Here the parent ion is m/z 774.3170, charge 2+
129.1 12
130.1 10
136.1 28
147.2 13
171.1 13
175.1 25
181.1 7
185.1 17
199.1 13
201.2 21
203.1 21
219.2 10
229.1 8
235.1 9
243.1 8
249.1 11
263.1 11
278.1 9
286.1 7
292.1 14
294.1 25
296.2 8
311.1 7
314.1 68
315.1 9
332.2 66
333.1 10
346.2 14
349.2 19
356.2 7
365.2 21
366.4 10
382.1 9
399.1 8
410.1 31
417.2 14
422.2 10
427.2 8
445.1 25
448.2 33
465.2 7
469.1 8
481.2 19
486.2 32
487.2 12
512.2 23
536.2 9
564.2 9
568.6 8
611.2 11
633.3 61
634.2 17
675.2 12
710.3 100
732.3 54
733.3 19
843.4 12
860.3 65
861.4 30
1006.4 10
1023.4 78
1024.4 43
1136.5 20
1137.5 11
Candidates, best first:
1. DS[Phospho]ELYQVFHACR (0.99)
Mods: phosphorylation on S2 | Chemical formula: C64H95N18O23PS | Mass error: -5.3 ppm | Protein match: Dihydropyrimidinase-related protein 5 (Dpysl5, Q9JHU0) | Protein positions: 171-182 | Species: Rattus norvegicus | Precursor neutral mass: 1546.619 Da
Peaks accounted for: {"y8+": 1023.4, "b3-H3PO4+": 314.1, "y7+": 860.3, "y5+": 633.3, "y6+": 732.3, "y8+ iso1": 1024.4, "y4+": 486.2, "y7+ iso1": 861.4, "Y immonium": 136.1, "y1+": 175.1, "y8++": 512.2, "y9+": 1136.5, "y3+": 349.2, "y6+ iso1": 733.3, "b2-H3PO4+": 185.1, "y5+ iso1": 634.2, "y7-NH3+": 843.4, "y4+ iso1": 487.2, "y9+ iso1": 1137.5, "y8-NH3+": 1006.4, "y2+": 278.1, "b4-H3PO4+": 427.2, "y9++": 568.6}

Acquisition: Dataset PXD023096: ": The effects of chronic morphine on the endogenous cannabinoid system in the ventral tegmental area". In terms of species, the sample is from Rattus norvegicus. Experimental condition: strain: Sprague Dawley; material: ventral tegmental area tissue; extract: RIPA lysate, SDS-PAGE in-gel trypsin digest. The instrument in this experiment was Orbitrap Fusion Lumos. Expect fragment mass errors of up to 0.5 m/z.